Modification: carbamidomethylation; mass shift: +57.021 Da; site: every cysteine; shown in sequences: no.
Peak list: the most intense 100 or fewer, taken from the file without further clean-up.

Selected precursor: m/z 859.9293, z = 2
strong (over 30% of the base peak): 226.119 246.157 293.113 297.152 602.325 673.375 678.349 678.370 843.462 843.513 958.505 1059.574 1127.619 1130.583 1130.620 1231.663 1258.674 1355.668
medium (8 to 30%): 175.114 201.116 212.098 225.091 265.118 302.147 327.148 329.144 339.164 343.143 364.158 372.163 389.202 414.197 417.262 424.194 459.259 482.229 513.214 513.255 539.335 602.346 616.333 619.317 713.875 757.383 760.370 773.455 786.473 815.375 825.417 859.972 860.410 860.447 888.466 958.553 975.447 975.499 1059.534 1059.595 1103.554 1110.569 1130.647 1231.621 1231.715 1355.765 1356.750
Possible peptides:
1. YEAPQATDGLAGALDAR: confident
PTMs: none | Chemical formula: C73H115N21O27 | Theoretical neutral mass: 1717.8271 Da | Mass error: +9.8 ppm | Share of listed intensity explained: 29% | Cleavages seen: 9 of 16 | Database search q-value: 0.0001 | From protein: Target of Myb1 membrane trafficking protein (TOM1, O60784) | Measured neutral mass: 1717.844 Da | Order not fixed by the main ion series: Y1-E2, P4-Q5, G9-L10, G12-D15, A16-R17
Annotated peaks:
ion	m/z
y2	246.157
a2	265.118
b2	293.113
y6	602.325
y7	673.375
y14(2+)	678.349
y15(2+)	713.875
y9	843.462
y10	958.505
y11	1059.534
y12	1130.583
y14	1355.668

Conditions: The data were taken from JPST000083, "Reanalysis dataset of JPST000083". Sample source (organism): Homo sapiens. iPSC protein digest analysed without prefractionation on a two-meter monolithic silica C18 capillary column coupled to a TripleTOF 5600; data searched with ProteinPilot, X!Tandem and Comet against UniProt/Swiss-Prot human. Sample conditions: strain: 414C2 induced pluripotent stem cell line; material: cells. The protein sample was treated with trypsin for digestion. Instrument: TripleTOF 5600.